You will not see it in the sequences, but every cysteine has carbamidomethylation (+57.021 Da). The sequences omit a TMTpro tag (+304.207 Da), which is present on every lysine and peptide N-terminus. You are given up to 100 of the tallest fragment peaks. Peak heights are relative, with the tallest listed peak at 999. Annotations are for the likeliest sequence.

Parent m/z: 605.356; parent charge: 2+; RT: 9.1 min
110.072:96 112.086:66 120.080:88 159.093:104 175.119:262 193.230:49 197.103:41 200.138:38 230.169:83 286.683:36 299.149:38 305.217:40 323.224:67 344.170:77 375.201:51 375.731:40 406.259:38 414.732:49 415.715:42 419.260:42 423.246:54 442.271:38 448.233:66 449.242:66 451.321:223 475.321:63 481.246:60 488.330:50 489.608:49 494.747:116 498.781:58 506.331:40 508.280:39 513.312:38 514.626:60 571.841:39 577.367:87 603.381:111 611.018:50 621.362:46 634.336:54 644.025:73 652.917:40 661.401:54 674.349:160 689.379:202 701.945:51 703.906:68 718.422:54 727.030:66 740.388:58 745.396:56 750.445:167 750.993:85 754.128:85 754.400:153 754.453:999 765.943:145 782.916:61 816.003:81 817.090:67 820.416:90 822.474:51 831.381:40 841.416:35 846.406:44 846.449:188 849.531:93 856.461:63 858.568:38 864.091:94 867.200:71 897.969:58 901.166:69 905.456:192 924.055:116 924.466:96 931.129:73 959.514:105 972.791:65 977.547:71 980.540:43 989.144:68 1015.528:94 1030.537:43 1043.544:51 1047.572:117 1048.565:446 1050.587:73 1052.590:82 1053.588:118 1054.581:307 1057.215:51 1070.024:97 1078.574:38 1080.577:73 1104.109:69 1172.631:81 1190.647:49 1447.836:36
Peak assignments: y1 (175.119), b2 (475.321), b3 (603.381), b4 (750.445), b5 (849.531), y2-17 (344.170), immonium R-17 (112.086), immonium F (120.080), immonium W (159.093), intact tag (305.217)
ID: GLQFVWR, 90%
Modified residues: only the fixed ones | Intensity explained: 12% | Backbone bonds with an ion: 5 of 6 | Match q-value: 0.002 | Protein match: Epididymis-specific alpha-mannosidase (MAN2B2, Q9Y2E5) | Observed mass: 1208.697 Da | Residues whose order the peaks leave open: G1-L2

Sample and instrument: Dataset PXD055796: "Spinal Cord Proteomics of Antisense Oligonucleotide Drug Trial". The specimen is from Homo sapiens. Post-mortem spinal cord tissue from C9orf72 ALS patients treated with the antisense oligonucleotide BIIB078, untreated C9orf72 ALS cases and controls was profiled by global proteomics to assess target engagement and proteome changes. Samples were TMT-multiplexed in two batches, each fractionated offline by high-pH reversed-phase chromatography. The sample: run type: fraction series; material: spinal cord tissue; extract: high-pH reversed-phase peptide fraction; fraction: 25. The digest was prepared with trypsin. Recorded with HCD fragmentation (instrument: Orbitrap Astral).